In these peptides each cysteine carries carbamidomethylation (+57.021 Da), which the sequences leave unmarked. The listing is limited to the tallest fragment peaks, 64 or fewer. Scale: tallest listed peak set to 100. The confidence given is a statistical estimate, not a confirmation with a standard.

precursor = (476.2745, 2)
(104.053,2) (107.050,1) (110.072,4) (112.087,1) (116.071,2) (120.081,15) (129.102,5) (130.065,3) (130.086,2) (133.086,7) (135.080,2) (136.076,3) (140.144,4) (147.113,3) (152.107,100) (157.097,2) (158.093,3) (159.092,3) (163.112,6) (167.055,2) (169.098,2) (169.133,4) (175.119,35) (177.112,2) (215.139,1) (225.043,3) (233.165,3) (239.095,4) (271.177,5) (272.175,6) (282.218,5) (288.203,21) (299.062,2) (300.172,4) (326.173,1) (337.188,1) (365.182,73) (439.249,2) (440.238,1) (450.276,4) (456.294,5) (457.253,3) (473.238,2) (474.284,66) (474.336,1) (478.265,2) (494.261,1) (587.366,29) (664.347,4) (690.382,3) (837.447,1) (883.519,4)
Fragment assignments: immonium R-NH3 (112.087) | y(1)-NH3 (158.093) | immonium W (159.092) | y(1) (175.119) | y(2)-NH3 (271.177) | int. IW-CO (272.175) | y(2) (288.203) | int. IW (300.172) | a(3) (337.188) | b(3) (365.182) | y(3)-NH3 (457.253) | y(3) (474.284) | b(4) (478.265) | y(4) (587.366) | b(5) (664.347)
Best hit: (-17.03)-QGK(+68.03)IWIR
Assignment confidence: 0.99
PTMs: cyclisation to pyroglutamate on the N-terminus and crotonylation on K3 | Chemical formula: C46H70N12O10 | Mass error: +0.7 ppm | Bonds covered: 4 of 6 | From protein: Large ribosomal subunit protein uL16 (rplP, P0ADY9) | Position in protein: 60-66 | Species: Escherichia coli | Order not shown by the fragments: Q1-K3

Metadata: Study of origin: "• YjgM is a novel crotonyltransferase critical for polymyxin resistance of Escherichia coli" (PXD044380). The sample material stems from Escherichia coli. The study asks whether lysine crotonylation occurs in Escherichia coli and how the crotonyltransferase YjgM affects polymyxin resistance through crotonylation of PmrA. Crotonylated peptides were enriched from whole-cell protein digests and analysed by LC-MS/MS. Only one wild-type run is deposited here. Experimental condition: material: whole-cell protein; genotype: wild type; extract: crotonyl-lysine peptide enrichment. The protease here was trypsin. Data were collected with HCD fragmentation on Q Exactive.